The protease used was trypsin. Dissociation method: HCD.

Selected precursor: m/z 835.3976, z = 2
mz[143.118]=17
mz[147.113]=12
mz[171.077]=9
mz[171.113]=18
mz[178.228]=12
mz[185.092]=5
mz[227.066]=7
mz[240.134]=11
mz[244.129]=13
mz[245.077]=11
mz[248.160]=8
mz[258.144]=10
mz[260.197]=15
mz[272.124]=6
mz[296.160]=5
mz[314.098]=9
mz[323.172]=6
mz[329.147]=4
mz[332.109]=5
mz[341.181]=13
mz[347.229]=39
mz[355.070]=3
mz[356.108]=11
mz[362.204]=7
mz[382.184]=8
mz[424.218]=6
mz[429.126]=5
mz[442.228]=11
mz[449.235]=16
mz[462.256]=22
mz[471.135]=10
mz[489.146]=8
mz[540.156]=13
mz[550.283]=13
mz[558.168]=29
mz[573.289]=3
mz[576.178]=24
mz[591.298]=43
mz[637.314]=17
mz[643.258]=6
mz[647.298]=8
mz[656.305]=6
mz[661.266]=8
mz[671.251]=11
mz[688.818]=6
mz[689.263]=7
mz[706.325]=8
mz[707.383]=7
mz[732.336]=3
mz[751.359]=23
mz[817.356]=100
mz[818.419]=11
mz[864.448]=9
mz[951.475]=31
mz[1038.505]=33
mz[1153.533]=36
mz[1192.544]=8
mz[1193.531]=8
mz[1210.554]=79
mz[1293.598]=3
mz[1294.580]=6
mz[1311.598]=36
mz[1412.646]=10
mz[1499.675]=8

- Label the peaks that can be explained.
  143.12 a2, 147.11 y1, 171.11 b2, 240.13 b3-H2O, 248.16 y2, 258.14 b3, 341.18 b4-H2O, 362.20 y3, 442.23 b5-H2O, 449.24 y4, 550.28 y5, 637.31 y6, 647.30 y13-H2O 2+, 656.31 y13 2+, 751.36 y7, 864.45 y8, 951.48 y9, 1038.51 y10, 1153.53 y11, 1192.54 y12-H2O, 1193.53 y12-NH3, 1210.55 y12, 1293.60 y13-H2O, 1294.58 y13-NH3, 1311.60 y13, 1412.65 y14, 1499.68 y15

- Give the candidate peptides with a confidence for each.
  GLSTTGN[Deamidated]SSLNSTSNTK
ID confidence: almost certain, 99%

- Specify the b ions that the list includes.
  b2 and b3.

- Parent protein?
  Zinc finger RNA-binding protein (Zfr, O88532), residues 468 to 484.

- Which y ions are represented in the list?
  y1, y2, y3, y4, y5, y6, y7, y8, y9, y10, y11, y12, y13, y14 and y15.

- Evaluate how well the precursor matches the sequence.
  Theoretical m/z 835.3974; mass error +0.2 ppm.